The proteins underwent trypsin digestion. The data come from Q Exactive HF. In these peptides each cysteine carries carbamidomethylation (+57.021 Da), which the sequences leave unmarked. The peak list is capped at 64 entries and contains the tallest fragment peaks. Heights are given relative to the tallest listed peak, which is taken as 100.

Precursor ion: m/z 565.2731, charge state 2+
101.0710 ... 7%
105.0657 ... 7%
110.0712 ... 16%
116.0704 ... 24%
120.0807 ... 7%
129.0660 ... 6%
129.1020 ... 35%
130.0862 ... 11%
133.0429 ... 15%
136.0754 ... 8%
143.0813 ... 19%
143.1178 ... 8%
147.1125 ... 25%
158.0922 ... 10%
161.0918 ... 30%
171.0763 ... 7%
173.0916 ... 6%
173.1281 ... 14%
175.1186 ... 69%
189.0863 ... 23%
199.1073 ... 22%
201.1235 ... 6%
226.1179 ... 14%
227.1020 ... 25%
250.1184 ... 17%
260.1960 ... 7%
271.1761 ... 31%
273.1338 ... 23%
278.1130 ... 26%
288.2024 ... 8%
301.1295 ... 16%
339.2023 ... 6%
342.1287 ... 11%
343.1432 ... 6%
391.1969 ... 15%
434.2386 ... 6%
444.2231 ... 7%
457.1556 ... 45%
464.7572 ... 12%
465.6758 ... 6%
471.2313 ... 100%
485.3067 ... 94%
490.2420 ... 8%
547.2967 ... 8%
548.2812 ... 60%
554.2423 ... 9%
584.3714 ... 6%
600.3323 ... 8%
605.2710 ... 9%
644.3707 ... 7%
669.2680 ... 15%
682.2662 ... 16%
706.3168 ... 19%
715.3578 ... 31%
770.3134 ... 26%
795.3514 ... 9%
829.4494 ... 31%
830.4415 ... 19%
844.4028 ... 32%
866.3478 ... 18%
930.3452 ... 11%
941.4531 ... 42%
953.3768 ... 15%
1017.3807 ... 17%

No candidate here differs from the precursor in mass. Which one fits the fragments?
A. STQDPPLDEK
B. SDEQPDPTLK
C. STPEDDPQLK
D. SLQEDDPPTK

Selected: C, STPEDDPQLK. Count of matched b and y ions: 4 for A, 2 for B, 9 for C and 2 for D.

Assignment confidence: secure, 99%
Peak assignments:
147.1125,y1+
260.1960,y2+
485.3067,y4+
600.3323,y5+
715.3578,y6+
844.4028,y7+
941.4531,y8+
471.2313,y8++
189.0863,b2+
129.1020,y1-H2O+
130.0862,y1-NH3+
171.0763,b2-H2O+
161.0918,a2+
339.2023,internal PQL
342.1287,internal PED
457.1556,internal PEDD
682.2662,internal PEDDPQ
101.0710,imm Q